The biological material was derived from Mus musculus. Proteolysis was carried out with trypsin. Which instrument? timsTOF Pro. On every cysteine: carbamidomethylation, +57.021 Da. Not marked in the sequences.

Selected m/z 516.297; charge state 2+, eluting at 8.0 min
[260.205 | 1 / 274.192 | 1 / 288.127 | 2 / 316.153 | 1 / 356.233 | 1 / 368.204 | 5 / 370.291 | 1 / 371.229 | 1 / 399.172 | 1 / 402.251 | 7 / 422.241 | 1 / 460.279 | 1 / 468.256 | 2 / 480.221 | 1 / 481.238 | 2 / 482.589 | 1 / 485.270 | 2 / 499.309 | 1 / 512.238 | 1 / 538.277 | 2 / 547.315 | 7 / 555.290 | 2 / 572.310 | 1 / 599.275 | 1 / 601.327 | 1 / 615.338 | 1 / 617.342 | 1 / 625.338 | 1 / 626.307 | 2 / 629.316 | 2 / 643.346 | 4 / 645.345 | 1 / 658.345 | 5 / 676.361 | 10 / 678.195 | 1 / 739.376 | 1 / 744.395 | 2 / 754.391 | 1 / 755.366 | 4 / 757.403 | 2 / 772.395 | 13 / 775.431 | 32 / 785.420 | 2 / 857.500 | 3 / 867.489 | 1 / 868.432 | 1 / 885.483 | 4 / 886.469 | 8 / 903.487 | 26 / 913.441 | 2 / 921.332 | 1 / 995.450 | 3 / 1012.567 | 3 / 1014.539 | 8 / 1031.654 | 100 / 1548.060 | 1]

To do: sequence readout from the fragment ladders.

The neutral mass calculated from the precursor m/z 516.297 and charge 2+ is 1030.579 Da.

y ladder (C-terminus first), start = water + proton (19.018):
y(n) 460.279: +441.261 = unidentified residues
y(n) 547.315: +87.036 = S
y(n) 676.361: +129.046 = E
y(n) 775.431: +99.070 = V
y(n) 903.487: +128.056 = Q
Spacing between the final y ion and MH+: 128.10 = K

b ions, from the N-terminus, starting at a proton (1.007):
b(n) 356.233: +355.226 = unidentified residues
b(n) 485.270: +129.037 = E
b(n) 572.310: +87.040 = S
b(n) 643.346: +71.036 = A
b(n) 772.395: +129.049 = E
b(n) 885.483: +113.088 = L/I
Mass difference, last b ion to MH+ minus H2O: 128.09 = K

The peptide that matches is KQVESAELK, with a calculated mass of 1030.566 Da. Telling L from I takes more than these masses.

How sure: near certain
Explained peaks:
316.15	internal-VES
356.23	b3
371.23	y3-H2O
460.28	y4
468.26	b4-NH3
485.27	b4
547.32	y5
555.29	b5-NH3
572.31	b5
625.34	b6-H2O
626.31	b6-NH3
643.35	b6
658.35	y6-H2O
676.36	y6
744.40	a7
754.39	b7-H2O
755.37	b7-NH3
757.40	y7-H2O
772.40	b7
775.43	y7
868.43	b8-NH3
885.48	b8
886.47	y8-NH3
903.49	y8